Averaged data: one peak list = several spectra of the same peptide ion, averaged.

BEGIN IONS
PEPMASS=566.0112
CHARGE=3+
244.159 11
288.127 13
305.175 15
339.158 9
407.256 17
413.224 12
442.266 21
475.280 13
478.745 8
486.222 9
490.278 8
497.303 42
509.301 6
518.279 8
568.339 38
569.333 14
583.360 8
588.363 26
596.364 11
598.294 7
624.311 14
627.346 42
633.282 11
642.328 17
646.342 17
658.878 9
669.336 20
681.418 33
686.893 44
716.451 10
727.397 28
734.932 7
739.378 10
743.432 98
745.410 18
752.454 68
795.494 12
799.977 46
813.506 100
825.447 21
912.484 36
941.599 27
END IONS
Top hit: PLLGC(cam)TIKPKLGLSAK (confident, 99%)
Modified residues: carbamidomethylation on C5
Chemical formula: C77H138N20O20S
Calculated mass: 1695.0117 Da
Share of listed intensity explained: 44%
Cleavages seen: 9 of 15
Protein match: Ribulose bisphosphate carboxylase large chain (rbcL, P00874)
Position in protein: 168-183
Organism: Zea mays
Peaks accounted for: 305.175 is y3, 475.280 is y5, 588.363 is y6, 716.451 is y7, 813.506 is y8, 407.256 is y8(2+), 941.599 is y9, 686.893 is y13(2+), 743.432 is y14(2+), 799.977 is y15(2+), 795.494 is y8-H2O, 624.311 is b6-H2O, 596.364 is int PKLGLS

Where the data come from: The sample material stems from Zea mays. Fragmented by CID.